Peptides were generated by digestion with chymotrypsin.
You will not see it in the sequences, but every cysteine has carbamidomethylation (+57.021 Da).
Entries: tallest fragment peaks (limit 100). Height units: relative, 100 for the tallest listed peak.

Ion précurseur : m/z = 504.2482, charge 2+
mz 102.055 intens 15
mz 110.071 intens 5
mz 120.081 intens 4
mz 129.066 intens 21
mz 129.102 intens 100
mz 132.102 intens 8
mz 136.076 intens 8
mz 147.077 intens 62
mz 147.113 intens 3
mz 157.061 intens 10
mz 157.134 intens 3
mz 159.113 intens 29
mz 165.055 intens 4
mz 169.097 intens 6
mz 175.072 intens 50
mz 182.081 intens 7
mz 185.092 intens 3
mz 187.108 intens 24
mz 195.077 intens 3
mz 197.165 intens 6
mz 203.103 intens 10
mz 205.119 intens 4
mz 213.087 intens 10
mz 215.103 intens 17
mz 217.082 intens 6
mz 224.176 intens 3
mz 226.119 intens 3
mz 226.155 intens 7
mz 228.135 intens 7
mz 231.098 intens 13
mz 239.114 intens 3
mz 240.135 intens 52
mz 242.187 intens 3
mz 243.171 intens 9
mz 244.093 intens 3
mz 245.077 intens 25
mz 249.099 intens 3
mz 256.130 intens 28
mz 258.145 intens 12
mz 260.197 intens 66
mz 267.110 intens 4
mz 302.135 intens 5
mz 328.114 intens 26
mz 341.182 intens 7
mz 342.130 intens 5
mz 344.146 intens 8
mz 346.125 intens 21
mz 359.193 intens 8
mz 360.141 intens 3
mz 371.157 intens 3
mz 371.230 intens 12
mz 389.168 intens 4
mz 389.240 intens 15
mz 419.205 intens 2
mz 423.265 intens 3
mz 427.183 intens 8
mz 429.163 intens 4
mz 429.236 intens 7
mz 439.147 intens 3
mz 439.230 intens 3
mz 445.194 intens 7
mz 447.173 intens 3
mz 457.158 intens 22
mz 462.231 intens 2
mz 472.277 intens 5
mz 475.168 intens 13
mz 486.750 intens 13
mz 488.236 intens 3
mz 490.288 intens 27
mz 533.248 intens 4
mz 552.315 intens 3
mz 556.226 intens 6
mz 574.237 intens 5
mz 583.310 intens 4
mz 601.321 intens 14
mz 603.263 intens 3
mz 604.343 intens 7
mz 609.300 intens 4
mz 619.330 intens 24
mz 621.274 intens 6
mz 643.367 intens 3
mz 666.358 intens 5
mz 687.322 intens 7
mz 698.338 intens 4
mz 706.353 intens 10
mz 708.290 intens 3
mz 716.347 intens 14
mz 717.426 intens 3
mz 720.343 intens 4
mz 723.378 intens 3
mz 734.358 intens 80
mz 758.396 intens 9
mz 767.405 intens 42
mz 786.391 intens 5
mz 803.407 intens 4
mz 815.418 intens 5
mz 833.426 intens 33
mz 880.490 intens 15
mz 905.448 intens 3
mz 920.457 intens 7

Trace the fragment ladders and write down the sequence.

The precursor sits at m/z 504.2482 with charge 2+, so the neutral mass is 1006.482 Da.

y ladder, starting at 19.018 for water plus a proton, read from the C-terminus:
y1 132.102: +113.084 = L/I
y2 260.197: +128.095 = K
y3 389.240: +129.043 = E
y4 490.288: +101.048 = T
y5 619.330: +129.042 = E
y6 734.358: +115.028 = D
y7 833.426: +99.068 = V
y8 920.457: +87.031 = S
Beyond the last y ion, up to the whole peptide (MH+): 87.03 = S

From the N-terminus, the b series, with one proton (1.007) as its origin:
b2 175.072: +174.065 = possibly S + S
b4 389.168: +214.096 = a gap that could be D + V

The peptide assignment is SSVDETEKL, for which the calculated mass is 1006.482 Da. The mass differences alone cannot distinguish L from I.

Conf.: 0.99
Annotation: 734.358 y6; 260.197 y2; 147.077 a2; 175.072 b2; 833.426 y7; 256.130 b3-H2O; 490.288 y4; 328.114 internal-DET-H2O; 619.330 y5; 346.125 internal-DET; 102.055 immonium E; 389.240 y3; 716.347 y6-H2O; 601.321 y5-H2O; 475.168 internal-DETE; 371.230 y3-H2O; 157.061 b2-H2O; 243.171 y2-NH3; 132.102 y1; 359.193 internal-TEK; 344.146 internal-VDE; 341.182 internal-TEK-H2O; 445.194 internal-VDET; 920.457 y8; 815.418 y7-H2O; 302.135 internal-SVD; 342.130 internal-ETE-H2O; 472.277 y4-H2O; 389.168 b4; 242.187 y2-H2O; 371.157 b4-H2O; 360.141 internal-ETE; 488.236 internal-ETEK